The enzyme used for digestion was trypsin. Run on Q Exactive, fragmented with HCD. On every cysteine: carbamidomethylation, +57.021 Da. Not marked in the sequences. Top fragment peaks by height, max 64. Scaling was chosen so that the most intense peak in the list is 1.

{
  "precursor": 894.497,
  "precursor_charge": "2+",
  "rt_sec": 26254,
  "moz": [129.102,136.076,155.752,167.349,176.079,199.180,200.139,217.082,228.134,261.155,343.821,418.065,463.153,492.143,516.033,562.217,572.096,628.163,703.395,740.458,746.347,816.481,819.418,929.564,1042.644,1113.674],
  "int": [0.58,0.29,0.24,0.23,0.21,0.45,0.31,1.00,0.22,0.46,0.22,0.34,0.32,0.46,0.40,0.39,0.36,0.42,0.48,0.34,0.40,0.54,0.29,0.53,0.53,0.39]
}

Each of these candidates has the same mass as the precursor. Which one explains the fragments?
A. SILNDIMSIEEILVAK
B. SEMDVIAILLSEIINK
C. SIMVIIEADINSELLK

Best fit: B

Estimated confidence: near certain, 99%
Peaks accounted for: y1-18 = 129.102 | int IN-28 = 200.139 | b2 = 217.082 | int IN = 228.134 | y2 = 261.155 | b4 = 463.153 | b5 = 562.217 | y6 = 703.395 | y7 = 816.481 | y8 = 929.564 | y9 = 1042.644 | y10 = 1113.674